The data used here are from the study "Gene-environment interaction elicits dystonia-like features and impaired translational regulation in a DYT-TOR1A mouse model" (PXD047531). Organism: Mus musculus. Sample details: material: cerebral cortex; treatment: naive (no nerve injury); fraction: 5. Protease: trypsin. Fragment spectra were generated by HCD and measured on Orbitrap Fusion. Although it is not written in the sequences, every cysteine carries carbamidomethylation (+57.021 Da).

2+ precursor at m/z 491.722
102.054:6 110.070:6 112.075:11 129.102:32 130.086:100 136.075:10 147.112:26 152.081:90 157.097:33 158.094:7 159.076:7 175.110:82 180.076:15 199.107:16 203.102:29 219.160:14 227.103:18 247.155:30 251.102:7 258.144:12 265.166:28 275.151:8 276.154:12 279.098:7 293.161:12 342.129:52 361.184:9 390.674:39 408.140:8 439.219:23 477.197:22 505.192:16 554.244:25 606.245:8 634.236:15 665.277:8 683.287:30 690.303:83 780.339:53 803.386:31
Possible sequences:
  TTPEDYEK | 99%
Modifications: none
Chemical formula: C42H63N9O18
Calculated monoisotopic mass: 981.4291 Da
Share of listed intensity explained: 60%
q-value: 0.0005
From protein: NmrA-like family domain-containing protein 1 (Nmral1, Q8K2T1)
Species: Mus musculus
Neutral mass: 981.429 Da
Residues the ladder does not order: none
Marked peaks:
102.05 → imm(E)
129.10 → y(1)-H2O
130.09 → y(1)-NH3
136.08 → imm(Y)
147.11 → y(1)
175.11 → a(2)
199.11 → internal-TP
203.10 → b(2)
227.10 → internal-PE
251.10 → internal-DY-CO
258.14 → y(2)-H2O
276.15 → y(2)
279.10 → internal-DY
342.13 → internal-PED
390.67 → y(6)^2
408.14 → internal-EDY
439.22 → y(3)
505.19 → internal-PEDY
554.24 → y(4)
634.24 → internal-PEDYE
665.28 → y(5)-H2O
683.29 → y(5)
780.34 → y(6)